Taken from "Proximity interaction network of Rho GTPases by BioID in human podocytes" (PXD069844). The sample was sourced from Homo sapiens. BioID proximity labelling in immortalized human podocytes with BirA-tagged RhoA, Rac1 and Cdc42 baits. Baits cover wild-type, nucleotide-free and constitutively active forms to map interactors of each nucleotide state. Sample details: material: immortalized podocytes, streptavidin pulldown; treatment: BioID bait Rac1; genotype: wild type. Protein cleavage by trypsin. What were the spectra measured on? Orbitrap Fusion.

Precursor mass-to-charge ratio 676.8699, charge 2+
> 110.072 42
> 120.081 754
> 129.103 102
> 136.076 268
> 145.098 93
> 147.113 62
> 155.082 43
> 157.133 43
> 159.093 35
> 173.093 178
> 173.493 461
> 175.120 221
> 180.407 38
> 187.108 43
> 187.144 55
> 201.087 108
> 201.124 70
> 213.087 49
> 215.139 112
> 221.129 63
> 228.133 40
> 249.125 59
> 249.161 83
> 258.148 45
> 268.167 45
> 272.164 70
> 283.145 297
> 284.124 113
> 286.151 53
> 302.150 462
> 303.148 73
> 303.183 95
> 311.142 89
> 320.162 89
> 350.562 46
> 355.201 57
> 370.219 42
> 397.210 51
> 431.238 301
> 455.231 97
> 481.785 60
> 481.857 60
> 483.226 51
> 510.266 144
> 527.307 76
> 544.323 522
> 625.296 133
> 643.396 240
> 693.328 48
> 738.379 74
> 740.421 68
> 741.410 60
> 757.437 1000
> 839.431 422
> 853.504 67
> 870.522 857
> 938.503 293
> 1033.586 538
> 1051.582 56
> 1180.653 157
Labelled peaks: immonium F = 120.081, immonium Y = 136.076, a2 = 145.098, b2-H2O = 155.082, b2 = 173.093, y1 = 175.120, internal-TF-CO = 221.129, internal-TF = 249.125, internal-FY-CO = 283.145, y2-NH3 = 286.151, b3-H2O = 302.150, y2 = 303.183, internal-FY = 311.142, b3 = 320.162, y3 = 431.238, a4 = 455.231, b4 = 483.226, y4 = 544.323, y5 = 643.396, b6-NH3 = 693.328, y6 = 757.437, y7 = 870.522, y8 = 1033.586, y9 = 1180.653
Proposed peptide: ATFYLNVLQQR, probability 0.99
Mods: none
Backbone bonds with an ion: 9 of 10
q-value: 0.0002
From protein: Coatomer subunit gamma-2 (COPG2, Q9UBF2)
Measured neutral mass: 1351.725 Da
Order taken from the database: A1-T2
Probable co-eluting peptide: AETLVTLDFTSR (2+), giving b2 = 201.087, y5 = 625.296, y6 = 738.379, y7 = 839.431, y8 = 938.503, y9 = 1051.582